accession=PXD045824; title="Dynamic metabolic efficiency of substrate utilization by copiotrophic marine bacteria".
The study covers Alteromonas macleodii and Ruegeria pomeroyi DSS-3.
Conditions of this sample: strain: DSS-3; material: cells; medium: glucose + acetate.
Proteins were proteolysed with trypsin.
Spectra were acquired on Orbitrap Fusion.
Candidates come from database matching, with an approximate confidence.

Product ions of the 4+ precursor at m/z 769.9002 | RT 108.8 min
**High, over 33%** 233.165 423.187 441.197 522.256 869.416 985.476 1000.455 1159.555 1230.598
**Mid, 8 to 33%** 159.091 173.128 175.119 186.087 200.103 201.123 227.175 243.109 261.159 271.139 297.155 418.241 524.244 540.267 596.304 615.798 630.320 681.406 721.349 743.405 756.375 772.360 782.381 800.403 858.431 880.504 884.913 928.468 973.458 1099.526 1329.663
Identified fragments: 175.119 = y1+; 418.241 = y3+; 630.320 = y5+; 743.405 = y6+; 858.431 = y7+; 973.458 = y8+; 1159.555 = y10+; 1230.598 = y11+; 615.798 = y11++; 1329.663 = y12+; 800.403 = y15++; 261.159 = b2+; 756.375 = y14-NH3++; 233.165 = a2+; 271.139 = AQA internal; 441.197 = DDLP internal
Interpretation: FIKQQYQTNAAALAQAVASVDDLPDKDR (0.90)
PTMs: none; Chemical formula: C134H214N38O45; Theoretical neutral mass: 3075.5625 Da; Matched intensity: 37%; Backbone bonds with an ion: 11 of 27; Species: Ruegeria pomeroyi; Order taken from the database: F1-I2, K3-L13, A14-A16, S19-V20, P24-D25, K26-D27